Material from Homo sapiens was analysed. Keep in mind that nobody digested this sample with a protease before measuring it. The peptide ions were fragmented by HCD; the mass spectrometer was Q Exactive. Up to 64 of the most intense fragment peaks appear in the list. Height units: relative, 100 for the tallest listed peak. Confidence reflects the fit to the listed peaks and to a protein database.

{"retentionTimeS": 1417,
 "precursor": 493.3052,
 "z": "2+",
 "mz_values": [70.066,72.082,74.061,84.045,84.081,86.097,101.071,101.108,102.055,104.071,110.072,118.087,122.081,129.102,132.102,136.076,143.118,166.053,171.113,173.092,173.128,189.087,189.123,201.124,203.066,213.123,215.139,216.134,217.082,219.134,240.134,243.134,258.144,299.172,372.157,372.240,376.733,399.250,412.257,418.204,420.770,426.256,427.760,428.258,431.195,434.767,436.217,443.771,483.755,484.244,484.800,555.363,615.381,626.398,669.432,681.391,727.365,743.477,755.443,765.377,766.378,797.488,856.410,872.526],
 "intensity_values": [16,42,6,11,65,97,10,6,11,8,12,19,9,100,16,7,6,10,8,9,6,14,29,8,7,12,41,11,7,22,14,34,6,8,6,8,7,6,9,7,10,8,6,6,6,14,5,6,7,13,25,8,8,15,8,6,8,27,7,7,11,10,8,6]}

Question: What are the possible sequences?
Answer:
#1 LEKKAVQAV | 0.99

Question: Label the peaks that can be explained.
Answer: imm. V (72.082), imm. E-H2O (84.045), imm. K-NH3 (84.081), imm. L/I (86.097), imm. Q (101.071), imm. K (101.108), imm. E (102.055), y1 (118.087), y2-H2O (171.113), y2 (189.123), a2 (215.139), int(EK-H2O) (240.134), b2 (243.134), int(EK) (258.144), y3-H2O (299.172), y7^2 (372.240), b7^2 (399.250), b8-NH3^2 (426.256), y8-H2O^2 (427.760), y8-H2O^2 13C (428.258), b8^2 (434.767), y6 (615.381), b6 (669.432), y7 (743.477), b7 (797.488), y8 (872.526)

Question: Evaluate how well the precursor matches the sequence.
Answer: The calculated value is m/z 493.3057, and the resulting error is -0.9 ppm.